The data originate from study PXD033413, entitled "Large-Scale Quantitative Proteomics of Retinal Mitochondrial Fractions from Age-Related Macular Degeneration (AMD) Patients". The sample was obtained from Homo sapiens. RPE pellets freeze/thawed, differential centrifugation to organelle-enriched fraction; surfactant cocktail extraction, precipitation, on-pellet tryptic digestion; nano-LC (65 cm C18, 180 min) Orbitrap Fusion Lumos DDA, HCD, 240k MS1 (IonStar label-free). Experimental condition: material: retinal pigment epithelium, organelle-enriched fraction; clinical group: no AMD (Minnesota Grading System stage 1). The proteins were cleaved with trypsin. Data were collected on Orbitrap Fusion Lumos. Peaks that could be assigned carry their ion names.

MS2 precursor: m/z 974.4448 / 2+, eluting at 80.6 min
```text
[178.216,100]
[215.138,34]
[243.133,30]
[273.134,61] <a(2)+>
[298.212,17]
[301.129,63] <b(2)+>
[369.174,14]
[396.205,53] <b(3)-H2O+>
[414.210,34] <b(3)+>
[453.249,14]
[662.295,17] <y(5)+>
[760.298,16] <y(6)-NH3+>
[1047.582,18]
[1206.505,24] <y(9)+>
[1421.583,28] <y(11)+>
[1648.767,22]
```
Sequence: HYLLSQGWWDEEQEK
How sure: probable
Chemical formula: C89H122N22O28; Error: -2.5 ppm; Explained intensity: 54%; Bonds covered: 5 of 14; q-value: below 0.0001; Source protein: 2-oxoisovalerate dehydrogenase subunit alpha, mitochondrial (BCKDHA, P12694); Protein positions: 366-380; Precursor neutral mass: 1946.875 Da